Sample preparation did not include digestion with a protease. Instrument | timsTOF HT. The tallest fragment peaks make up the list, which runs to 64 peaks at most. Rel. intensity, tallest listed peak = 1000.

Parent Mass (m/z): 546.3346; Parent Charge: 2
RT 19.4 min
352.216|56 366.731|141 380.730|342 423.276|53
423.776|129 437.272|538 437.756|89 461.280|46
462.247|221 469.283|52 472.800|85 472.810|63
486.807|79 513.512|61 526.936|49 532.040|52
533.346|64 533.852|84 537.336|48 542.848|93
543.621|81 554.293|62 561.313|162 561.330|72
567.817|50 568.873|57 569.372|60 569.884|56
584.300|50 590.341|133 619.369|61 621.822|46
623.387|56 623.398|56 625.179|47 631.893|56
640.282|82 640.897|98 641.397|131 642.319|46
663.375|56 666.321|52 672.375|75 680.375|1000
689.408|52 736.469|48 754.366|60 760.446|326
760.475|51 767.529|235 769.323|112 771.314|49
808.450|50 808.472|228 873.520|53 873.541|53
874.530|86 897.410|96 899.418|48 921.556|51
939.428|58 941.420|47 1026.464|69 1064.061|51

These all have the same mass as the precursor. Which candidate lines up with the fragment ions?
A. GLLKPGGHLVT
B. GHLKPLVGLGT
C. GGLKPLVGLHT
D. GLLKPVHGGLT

Candidate A.

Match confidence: firm
Fragment assignments:
380.730 → b8++
437.272 → b9++
461.280 → y9++
462.247 → int(PGGHL)
469.283 → y4+
486.807 → b10++
537.336 → prec-H2O++
561.313 → int(PGGHLV)
623.387 → b7+
680.375 → y7+
760.446 → b8+
808.472 → y8+
873.520 → b9+
921.556 → y9+